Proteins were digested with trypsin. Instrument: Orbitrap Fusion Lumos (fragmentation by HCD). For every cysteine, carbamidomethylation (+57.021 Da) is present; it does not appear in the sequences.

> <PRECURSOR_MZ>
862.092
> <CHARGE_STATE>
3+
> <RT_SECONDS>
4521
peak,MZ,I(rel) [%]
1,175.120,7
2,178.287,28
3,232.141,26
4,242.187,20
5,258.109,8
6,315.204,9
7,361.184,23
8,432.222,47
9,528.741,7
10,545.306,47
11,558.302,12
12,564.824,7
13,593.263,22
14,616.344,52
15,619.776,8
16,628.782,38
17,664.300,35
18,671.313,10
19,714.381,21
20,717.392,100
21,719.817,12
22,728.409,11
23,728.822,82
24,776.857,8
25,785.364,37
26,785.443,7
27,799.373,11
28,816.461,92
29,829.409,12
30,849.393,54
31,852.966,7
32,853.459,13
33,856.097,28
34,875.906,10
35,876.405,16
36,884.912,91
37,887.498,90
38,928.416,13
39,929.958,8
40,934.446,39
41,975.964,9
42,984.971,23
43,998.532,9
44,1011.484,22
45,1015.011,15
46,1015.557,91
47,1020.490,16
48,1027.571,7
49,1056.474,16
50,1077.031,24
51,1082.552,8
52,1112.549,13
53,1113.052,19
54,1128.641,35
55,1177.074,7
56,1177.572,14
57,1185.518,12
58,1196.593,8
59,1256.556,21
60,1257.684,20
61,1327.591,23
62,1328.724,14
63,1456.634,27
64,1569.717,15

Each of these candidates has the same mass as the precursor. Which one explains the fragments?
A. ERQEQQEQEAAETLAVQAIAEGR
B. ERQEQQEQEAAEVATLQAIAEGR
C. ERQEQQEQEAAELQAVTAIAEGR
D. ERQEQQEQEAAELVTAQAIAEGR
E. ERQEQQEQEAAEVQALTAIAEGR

Option C.

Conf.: 99%
Assigned peaks:
* 175.120 = y1
* 232.141 = y2
* 258.109 = QE internal
* 361.184 = y3
* 432.222 = y4
* 528.741 = b8 2+
* 545.306 = y5
* 564.824 = y11 2+
* 593.263 = b9 2+
* 616.344 = y6
* 619.776 = b10-H2O 2+
* 628.782 = b10 2+
* 664.300 = b11 2+
* 671.313 = b5
* 717.392 = y7
* 719.817 = b12-H2O 2+
* 728.822 = b12 2+
* 776.857 = b13-NH3 2+
* 785.364 = b13 2+
* 799.373 = b6
* 816.461 = y8
* 849.393 = b14 2+
* 856.097 = prec-H2O 3+
* 875.906 = b15-H2O 2+
* 876.405 = b15-NH3 2+
* 884.912 = b15 2+
* 887.498 = y9
* 928.416 = b7
* 934.446 = b16 2+
* 975.964 = b17-H2O 2+
* 984.971 = b17 2+
* 998.532 = y10-NH3
* 1011.484 = b18-H2O 2+
* 1015.557 = y10
* 1020.490 = b18 2+
* 1056.474 = b8
* 1077.031 = b19 2+
* 1112.549 = b20 2+
* 1113.052 = b20 2+ iso1
* 1128.641 = y11
* 1177.074 = b21 2+
* 1177.572 = b21 2+ iso1
* 1185.518 = b9
* 1256.556 = b10
* 1257.684 = y12
* 1327.591 = b11
* 1328.724 = y13
* 1456.634 = b12
* 1569.717 = b13